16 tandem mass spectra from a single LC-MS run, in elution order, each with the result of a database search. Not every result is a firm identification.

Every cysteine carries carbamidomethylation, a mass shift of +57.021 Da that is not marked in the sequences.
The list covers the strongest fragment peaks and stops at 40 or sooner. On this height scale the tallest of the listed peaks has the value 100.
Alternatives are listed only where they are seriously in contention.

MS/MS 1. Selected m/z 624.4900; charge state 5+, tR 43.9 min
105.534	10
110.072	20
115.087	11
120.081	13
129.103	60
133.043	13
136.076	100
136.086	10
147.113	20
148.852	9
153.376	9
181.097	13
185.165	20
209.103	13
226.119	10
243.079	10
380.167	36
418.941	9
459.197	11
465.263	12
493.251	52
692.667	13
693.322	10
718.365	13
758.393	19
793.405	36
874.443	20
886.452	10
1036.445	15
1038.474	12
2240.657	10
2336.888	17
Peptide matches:
1. NQHIPQYCGSCWAHASTSAMADRINIK isolated at M+2: 90%
Peak labels: 136.076 [imm(Y)], 129.103 [y1-18], 493.251 [b4], 380.167 [b3], 793.405 [y15(2+)], 110.072 [imm(H)], 147.113 [y1], 718.365 [b6], 133.043 [imm(C(cam))], 692.667 [y19(3+)], 209.103 [internal AH], 1038.474 [y19(2+)], 226.119 [internal PQ], 886.452 [y16(2+)]

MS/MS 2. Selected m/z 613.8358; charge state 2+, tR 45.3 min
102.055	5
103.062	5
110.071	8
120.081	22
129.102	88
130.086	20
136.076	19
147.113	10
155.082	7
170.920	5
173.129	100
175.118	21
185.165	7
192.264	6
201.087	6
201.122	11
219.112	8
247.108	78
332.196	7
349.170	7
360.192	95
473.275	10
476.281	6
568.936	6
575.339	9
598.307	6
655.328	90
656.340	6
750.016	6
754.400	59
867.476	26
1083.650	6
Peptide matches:
1. [+26.0157]-YGLLVGGAASHR: 85%
Error: +0.2 ppm
Peak labels: 360.192 [b3], 655.328 [y7], 247.108 [b2], 754.400 [y8], 867.476 [y9], 175.118 [y1], 136.076 [imm(Y)], 473.275 [b4], 110.071 [imm(H)], 219.112 [a2], 332.196 [a3], 598.307 [y6]

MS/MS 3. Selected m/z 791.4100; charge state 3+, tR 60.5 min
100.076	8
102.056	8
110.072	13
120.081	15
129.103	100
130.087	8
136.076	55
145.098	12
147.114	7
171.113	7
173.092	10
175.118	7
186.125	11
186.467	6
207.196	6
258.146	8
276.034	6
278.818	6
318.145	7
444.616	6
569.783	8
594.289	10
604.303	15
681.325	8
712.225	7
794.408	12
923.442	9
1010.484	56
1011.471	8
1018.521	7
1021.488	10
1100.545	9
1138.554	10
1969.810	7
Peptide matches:
1. ATYGKELEEVLKSELSGNFEK isolated at M+1: 99%
Peak labels: 129.103 [y1-18], 1010.484 [y9], 136.076 [imm(Y)], 120.081 [imm(F)], 794.408 [y7], 145.098 [a2], 186.125 [internal GK], 594.289 [y5], 1138.554 [y10], 1021.488 [b9], 173.092 [b2], 923.442 [y8], 258.146 [y2-18], 681.325 [y6], 130.087 [y1-17], 102.056 [imm(E)], 569.783 [y10(2+)], 318.145 [b3-18], 1018.521 [y18(2+)], 147.114 [y1]

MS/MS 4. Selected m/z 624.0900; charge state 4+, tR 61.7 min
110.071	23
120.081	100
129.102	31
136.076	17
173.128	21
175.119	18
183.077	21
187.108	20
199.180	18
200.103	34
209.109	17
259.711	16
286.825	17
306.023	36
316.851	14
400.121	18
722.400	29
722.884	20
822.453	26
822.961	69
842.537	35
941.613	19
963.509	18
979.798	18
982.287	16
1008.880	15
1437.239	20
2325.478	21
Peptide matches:
1. AQVDSSFLSLYDSHVAKEILLR isolated at M+2: 90%
Peak labels: 120.081 [imm(F)], 822.961 [y14(2+)+i], 842.537 [y7], 200.103 [b2], 722.400 [y12(2+)], 822.453 [y14(2+)], 110.071 [imm(H)], 183.077 [b2-17], 941.613 [y8], 175.119 [y1], 136.076 [imm(Y)]

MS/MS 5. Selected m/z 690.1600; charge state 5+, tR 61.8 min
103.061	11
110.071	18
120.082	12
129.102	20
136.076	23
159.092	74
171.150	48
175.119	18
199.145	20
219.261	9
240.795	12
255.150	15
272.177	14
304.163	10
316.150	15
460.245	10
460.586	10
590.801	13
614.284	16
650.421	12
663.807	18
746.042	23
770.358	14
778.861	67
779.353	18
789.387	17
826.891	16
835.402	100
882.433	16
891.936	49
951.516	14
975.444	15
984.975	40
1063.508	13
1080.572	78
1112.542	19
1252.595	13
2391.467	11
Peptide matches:
1. VVVRPVEDGEIQGVWLLTEVDHWNNEKER isolated at M+1: 90%
Peak labels: 835.402 [y13(2+)], 1080.572 [b10], 159.092 [imm(W)], 778.861 [y12(2+)], 891.936 [y14(2+)], 171.150 [a2], 984.975 [y15(2+)], 199.145 [b2], 110.071 [imm(H)], 175.119 [y1], 663.807 [y10(2+)], 789.387 [y6], 826.891 [y13-17(2+)], 614.284 [y9(2+)], 304.163 [y2]

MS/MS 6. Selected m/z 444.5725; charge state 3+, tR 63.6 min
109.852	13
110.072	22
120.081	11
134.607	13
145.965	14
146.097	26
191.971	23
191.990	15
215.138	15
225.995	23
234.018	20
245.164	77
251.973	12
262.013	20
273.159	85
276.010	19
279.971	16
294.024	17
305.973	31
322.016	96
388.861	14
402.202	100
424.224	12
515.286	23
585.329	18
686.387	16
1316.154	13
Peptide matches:
1. [+26.0157]-VFELMTSLHTK: 90%
Error: +0.1 ppm
Peak labels: 402.202 [b3], 273.159 [b2], 245.164 [a2], 515.286 [b4], 110.072 [imm(H)], 585.329 [y5], 686.387 [y6], 120.081 [imm(F)]

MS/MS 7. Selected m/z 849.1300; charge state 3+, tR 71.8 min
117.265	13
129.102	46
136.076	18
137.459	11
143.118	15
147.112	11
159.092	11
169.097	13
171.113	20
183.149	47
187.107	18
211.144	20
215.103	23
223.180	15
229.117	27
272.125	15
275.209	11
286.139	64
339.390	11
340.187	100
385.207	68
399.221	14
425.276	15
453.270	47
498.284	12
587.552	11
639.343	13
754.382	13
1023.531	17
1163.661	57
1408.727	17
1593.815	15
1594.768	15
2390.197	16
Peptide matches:
1. VDLGIPLELWDEPSVEVTYLKK isolated at M+2: 90%
Peak labels: 340.187 [internal PLE], 385.207 [b4], 286.139 [internal DLG], 1163.661 [y10], 453.270 [internal IPLE], 129.102 [y1-18], 215.103 [b2], 136.076 [imm(Y)], 187.107 [a2], 1023.531 [y17(2+)], 1593.815 [y13], 399.221 [internal DLGI], 498.284 [b5], 159.092 [imm(W)], 275.209 [y2], 147.112 [y1]

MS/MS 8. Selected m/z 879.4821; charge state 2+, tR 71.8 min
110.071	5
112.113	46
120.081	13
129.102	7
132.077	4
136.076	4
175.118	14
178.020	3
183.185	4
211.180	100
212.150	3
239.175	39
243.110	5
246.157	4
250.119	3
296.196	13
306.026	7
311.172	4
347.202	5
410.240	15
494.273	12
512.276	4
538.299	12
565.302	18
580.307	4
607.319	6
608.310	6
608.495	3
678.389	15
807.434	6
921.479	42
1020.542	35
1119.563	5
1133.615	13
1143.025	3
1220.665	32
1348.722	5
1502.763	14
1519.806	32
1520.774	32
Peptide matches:
1. [+26.0157]-VIGNQSLVNELAFTAR: 80%
Peak labels: 211.180 [a2], 921.479 [y8], 239.175 [b2], 1020.542 [y9], 1220.665 [y11], 1519.806 [y14], 565.302 [y5], 410.240 [b4], 678.389 [y6], 1502.763 [y14-17], 175.118 [y1], 120.081 [imm(F)], 296.196 [b3], 1133.615 [y10], 494.273 [y4], 538.299 [b5], 608.310 [b6-17], 607.319 [b6-18], 807.434 [y7], 347.202 [y3], 1348.722 [y12], 243.110 [internal NQ], 246.157 [y2]

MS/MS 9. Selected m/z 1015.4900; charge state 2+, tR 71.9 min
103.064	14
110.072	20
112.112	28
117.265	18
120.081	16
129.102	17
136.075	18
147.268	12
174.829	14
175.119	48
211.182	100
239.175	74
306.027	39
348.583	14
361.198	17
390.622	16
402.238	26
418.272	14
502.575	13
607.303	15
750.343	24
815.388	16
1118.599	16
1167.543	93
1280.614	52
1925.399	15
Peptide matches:
1. [+26.0157]-VLYSNM[+15.9949]LGEENTYLWR: 40%
Peak labels: 211.182 [a2], 1167.543 [y9], 239.175 [b2], 175.119 [y1], 402.238 [b3], 750.343 [b6], 136.075 [imm(Y)], 361.198 [y2]

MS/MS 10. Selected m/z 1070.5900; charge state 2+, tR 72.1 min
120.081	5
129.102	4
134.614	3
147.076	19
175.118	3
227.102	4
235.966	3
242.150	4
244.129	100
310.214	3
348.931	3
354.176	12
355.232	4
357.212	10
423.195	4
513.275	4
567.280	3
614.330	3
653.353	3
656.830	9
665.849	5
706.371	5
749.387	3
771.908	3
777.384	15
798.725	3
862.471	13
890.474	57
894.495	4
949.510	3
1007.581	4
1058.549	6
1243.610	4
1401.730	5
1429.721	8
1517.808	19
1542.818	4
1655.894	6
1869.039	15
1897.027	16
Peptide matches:
1. [+42.0106]-SRNITYLPAGQSVLLQLPQ: 85%
Error: -1.6 ppm
Peak labels: 244.129 [y2], 890.474 [b7], 147.076 [y1], 1897.027 [b17], 1869.039 [a17], 777.384 [b6], 862.471 [a7], 354.176 [internal PAGQ], 357.212 [y3], 656.830 [b12-18(2+)], 1429.721 [b13], 1655.894 [b15], 1058.549 [b9], 706.371 [b13-18(2+)], 665.849 [b12(2+)], 1243.610 [b11], 1542.818 [b14], 227.102 [y2-17], 355.232 [internal LLQ], 513.275 [b4], 1007.581 [y9-18], 242.150 [internal LQ], 749.387 [a6], 771.908 [b14(2+)], 614.330 [b5]

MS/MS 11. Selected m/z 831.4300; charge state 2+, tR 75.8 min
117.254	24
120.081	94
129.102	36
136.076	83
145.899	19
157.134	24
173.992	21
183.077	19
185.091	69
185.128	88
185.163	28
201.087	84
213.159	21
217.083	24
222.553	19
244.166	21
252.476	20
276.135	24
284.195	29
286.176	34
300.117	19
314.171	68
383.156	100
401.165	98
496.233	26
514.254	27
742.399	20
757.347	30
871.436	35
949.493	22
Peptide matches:
1. [+26.0157]-SADTLWGIQKELQF: 40%
Peak labels: 383.156 [b4-18], 401.165 [b4], 120.081 [imm(F)], 185.091 [b2], 757.347 [b7], 496.233 [b5-18], 276.135 [y2-18], 300.117 [b3]

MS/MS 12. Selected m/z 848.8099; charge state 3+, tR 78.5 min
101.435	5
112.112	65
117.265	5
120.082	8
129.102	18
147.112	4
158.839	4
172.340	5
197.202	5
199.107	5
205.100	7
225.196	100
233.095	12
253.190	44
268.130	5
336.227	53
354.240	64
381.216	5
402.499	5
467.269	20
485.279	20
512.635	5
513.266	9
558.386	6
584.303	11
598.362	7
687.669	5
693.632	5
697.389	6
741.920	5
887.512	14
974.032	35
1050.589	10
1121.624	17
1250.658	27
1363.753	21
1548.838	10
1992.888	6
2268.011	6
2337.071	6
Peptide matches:
1. [+26.0157]-IITMLPTSINAIEAYSGANGILKK: 40%
Peak labels: 225.196 [a2], 112.112 [a1], 354.240 [b3], 336.227 [b3-18], 253.190 [b2], 974.032 [y19(2+)], 1250.658 [y12], 1363.753 [y13], 467.269 [b4-18], 485.279 [b4], 129.102 [y1-18], 1121.624 [y11], 233.095 [internal TM], 584.303 [internal PTSINA], 1050.589 [y10], 1548.838 [y15], 513.266 [internal PTSIN], 205.100 [internal TM-28], 598.362 [b5], 558.386 [y5], 199.107 [internal PT], 147.112 [y1]

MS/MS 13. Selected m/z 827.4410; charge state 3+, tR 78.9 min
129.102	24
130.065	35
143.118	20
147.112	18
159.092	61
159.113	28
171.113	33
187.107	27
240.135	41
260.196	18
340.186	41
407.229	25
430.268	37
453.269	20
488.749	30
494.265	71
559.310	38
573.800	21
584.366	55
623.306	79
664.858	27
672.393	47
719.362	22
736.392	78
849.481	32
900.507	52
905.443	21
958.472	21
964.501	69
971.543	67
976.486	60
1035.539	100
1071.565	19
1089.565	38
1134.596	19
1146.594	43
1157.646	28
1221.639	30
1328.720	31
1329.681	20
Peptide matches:
1. [+42.0106]-LKGYTNWAIGLSVADLIESM[+15.9949]LK: 70%
Peak labels: 1035.539 [y9], 623.306 [y5], 736.392 [y6], 494.265 [y4], 964.501 [y8], 971.543 [y9-64], 159.092 [imm(W)], 976.486 [b8], 900.507 [y8-64], 672.393 [y6-64], 1146.594 [b10], 559.310 [y5-64], 1089.565 [b9], 430.268 [y4-64], 171.113 [b3(2+)], 849.481 [y7], 1328.720 [b12-18], 488.749 [b8(2+)], 1221.639 [y11], 159.113 [internal SV-28], 1157.646 [y11-64], 187.107 [internal SV], 664.858 [b12-18(2+)], 407.229 [y3], 129.102 [y1-18], 719.362 [b6], 905.443 [b7], 573.800 [b10(2+)], 958.472 [b8-18], 1329.681 [b12-17], 1071.565 [b9-18], 1134.596 [y10], 260.196 [y2], 147.112 [y1]

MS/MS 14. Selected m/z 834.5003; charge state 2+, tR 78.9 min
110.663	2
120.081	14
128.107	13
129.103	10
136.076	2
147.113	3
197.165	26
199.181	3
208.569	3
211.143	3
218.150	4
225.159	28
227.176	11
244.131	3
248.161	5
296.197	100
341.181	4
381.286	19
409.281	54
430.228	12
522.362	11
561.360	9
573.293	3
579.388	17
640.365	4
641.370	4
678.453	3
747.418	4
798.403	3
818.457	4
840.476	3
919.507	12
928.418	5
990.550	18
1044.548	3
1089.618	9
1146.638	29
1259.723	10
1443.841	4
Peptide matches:
1. [+26.0157]-VVALIGVATAADTLVTK: 90%
Error: -0.5 ppm
Peak labels: 296.197 [b3], 409.281 [b4], 1146.638 [y12], 225.159 [b2], 197.165 [a2], 381.286 [a4], 990.550 [y10], 579.388 [b6], 919.507 [y9], 522.362 [b5], 227.176 [internal LI], 1259.723 [y13], 129.103 [y1-18], 1089.618 [y11], 561.360 [y5], 248.161 [y2], 818.457 [y8], 747.418 [y7], 1443.841 [y15], 147.113 [y1], 244.131 [internal ATA], 199.181 [internal LI-28], 678.453 [b7]

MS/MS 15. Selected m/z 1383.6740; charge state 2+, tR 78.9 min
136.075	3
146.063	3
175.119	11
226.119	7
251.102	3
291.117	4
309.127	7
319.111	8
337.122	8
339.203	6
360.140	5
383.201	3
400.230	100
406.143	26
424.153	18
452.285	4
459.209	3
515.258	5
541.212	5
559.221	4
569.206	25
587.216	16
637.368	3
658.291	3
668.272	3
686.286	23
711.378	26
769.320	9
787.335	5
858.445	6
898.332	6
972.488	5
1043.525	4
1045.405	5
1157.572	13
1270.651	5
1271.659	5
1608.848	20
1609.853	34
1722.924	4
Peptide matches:
1. [+26.0157]-M[+15.9949]YSYVTEELPQLINANFPVDPQR: 90%
Error: -1.3 ppm
Peak labels: 400.230 [y3], 1609.853 [y14+i], 711.378 [y6], 406.143 [b3-18], 569.206 [b4-18], 686.286 [b5], 1608.848 [y14], 424.153 [b3], 587.216 [b4], 1157.572 [y10], 175.119 [y1], 769.320 [b6-18], 319.111 [b2-18], 337.122 [b2], 226.119 [internal PQ], 309.127 [a2], 339.203 [internal LPQ], 858.445 [y7], 360.140 [internal TEE], 1271.659 [y11+i], 515.258 [y4], 787.335 [b6], 972.488 [y8], 1270.651 [y11], 559.221 [a4], 1043.525 [y9], 452.285 [internal LPQL], 637.368 [internal PQLINA], 658.291 [a5], 383.201 [y3-17], 146.063 [a1], 251.102 [internal YS], 459.209 [internal VTEE], 136.075 [imm(Y)], 668.272 [b5-18]

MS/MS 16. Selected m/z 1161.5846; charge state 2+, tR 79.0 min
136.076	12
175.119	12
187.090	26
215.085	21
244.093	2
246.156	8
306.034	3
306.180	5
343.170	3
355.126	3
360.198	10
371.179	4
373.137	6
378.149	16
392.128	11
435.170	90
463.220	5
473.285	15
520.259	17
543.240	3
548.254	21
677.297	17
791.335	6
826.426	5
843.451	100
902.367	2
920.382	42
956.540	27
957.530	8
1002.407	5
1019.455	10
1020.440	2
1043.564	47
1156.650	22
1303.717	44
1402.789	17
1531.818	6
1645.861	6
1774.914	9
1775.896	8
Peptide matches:
1. [+26.0157]-GMYGIENEVFLSLPCILNAR: 90%
Error: -0.1 ppm
Peak labels: 843.451 [y7], 435.170 [b4], 1043.564 [y9], 1303.717 [y11], 920.382 [b8], 956.540 [y8], 187.090 [a2], 1156.650 [y10], 548.254 [b5], 215.085 [b2], 677.297 [b6], 1402.789 [y12], 520.259 [a5], 378.149 [b3], 473.285 [y4], 136.076 [imm(Y)], 175.119 [y1], 1019.455 [b9], 360.198 [y3], 1774.914 [y15], 246.156 [y2], 1645.861 [y14], 791.335 [b7], 373.137 [internal ENE], 1531.818 [y13], 826.426 [y7-17], 463.220 [internal YGIE], 355.126 [internal ENE-18], 343.170 [y3-17], 244.093 [internal EN], 902.367 [b8-18]

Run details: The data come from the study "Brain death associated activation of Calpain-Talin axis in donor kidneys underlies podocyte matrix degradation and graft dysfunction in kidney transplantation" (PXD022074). Source species: Homo sapiens. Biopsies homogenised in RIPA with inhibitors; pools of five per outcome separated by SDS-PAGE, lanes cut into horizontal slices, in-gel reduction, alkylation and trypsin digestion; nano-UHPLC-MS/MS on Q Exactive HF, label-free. Sample details: run type: fraction series; material: kidney cortex biopsy, pooled; fraction: gel slice 17. Enzymatic digestion was performed using trypsin. Acquisition instrument: Q Exactive HF.